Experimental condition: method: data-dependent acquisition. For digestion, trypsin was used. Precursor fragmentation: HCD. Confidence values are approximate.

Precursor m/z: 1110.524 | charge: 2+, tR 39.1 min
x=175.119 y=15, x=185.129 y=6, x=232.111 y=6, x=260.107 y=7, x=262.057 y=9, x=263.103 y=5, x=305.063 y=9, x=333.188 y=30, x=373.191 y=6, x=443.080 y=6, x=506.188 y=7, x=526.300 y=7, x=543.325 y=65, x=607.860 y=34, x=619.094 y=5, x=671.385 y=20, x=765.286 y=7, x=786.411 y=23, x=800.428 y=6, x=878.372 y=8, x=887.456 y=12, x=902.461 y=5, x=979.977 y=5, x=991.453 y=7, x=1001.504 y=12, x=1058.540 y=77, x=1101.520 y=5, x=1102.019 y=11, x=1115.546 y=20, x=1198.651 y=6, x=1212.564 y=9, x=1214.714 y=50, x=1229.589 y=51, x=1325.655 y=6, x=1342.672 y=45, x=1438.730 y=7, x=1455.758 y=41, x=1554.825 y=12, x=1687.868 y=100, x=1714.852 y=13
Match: FDGN[Deamidated]AC[Carbamidomethyl]VILNNNSEQPIGTR
P(correct): 50%
Next best: FDGN[Deamidated]AC[Carbamidomethyl]VLLNNNSEQPIGTR 50%
These differ only by I and L, which have the same mass.
Fragment matches, assuming the first: 543.325 (y5) | 1229.589 (y11) | 1342.672 (y12) | 1455.758 (y13) | 333.188 (y3) | 671.385 (y6) | 1115.546 (y10) | 175.119 (y1) | 1714.852 (y15) | 887.456 (y8) | 1554.825 (y14) | 1001.504 (y9) | 1102.019 (prec-H2O²⁺ M+1) | 1212.564 (y11-NH3) | 878.372 (b8) | 765.286 (b7) | 260.107 (internal-C[Carbamidomethyl]V) | 506.188 (b5) | 526.300 (y5-NH3) | 991.453 (b9) | 1438.730 (y13-NH3) | 232.111 (internal-C[Carbamidomethyl]V-CO) | 800.428 (y7) | 1325.655 (y12-NH3) | 373.191 (internal-C[Carbamidomethyl]VI) | 1101.520 (prec-H2O²⁺) | 263.103 (b2)